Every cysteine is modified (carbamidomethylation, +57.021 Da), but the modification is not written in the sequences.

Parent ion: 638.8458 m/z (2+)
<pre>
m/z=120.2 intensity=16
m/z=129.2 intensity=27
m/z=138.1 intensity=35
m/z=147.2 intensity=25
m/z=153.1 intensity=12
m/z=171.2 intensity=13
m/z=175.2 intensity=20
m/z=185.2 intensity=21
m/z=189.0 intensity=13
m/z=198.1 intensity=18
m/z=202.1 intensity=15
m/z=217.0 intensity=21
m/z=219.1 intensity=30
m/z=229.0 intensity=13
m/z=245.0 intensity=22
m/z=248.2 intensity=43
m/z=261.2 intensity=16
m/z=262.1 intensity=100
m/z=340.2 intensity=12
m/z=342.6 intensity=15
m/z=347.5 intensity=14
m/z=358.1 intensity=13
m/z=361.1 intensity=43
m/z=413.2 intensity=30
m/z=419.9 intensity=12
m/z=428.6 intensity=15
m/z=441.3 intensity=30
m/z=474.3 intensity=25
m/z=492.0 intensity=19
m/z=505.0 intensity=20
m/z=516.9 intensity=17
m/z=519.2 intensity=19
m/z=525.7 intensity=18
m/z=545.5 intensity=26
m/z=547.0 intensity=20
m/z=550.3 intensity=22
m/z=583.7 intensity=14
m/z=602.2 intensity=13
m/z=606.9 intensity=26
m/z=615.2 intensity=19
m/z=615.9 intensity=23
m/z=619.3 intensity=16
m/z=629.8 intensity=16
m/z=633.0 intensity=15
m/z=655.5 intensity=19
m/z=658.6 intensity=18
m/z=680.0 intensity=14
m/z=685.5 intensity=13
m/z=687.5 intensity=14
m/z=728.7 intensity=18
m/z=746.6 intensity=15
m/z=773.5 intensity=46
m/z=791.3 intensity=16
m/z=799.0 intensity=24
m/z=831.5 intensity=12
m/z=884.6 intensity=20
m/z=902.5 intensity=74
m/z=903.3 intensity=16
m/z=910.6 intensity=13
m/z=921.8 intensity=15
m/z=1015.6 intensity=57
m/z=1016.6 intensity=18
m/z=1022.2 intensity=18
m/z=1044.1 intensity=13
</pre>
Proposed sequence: (+43.01)-AM(+15.99)LEDIAILTK
Certainty: moderate
Could also be: none
Neutral mass: 1275.677 Da
Marked peaks: y1 = 147.2; y2 = 248.2; b2 = 262.1; y3 = 361.1; y4 = 474.3; y5 = 545.5; b5 = 619.3; p-18^2+ = 629.8; y7 = 773.5; y8 = 902.5; y8 13C = 903.3; y9 = 1015.6; y9 13C = 1016.6

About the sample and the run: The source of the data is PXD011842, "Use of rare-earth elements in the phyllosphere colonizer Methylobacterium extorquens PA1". The sample originates from Methylorubrum extorquens PA1. Sample details: strain: PA1; material: bacterial cells. Protease for the digest: trypsin. Peptides were fragmented with HCD and the spectra were recorded on Orbitrap Fusion. Fragment m/z values are accurate only to about 0.5.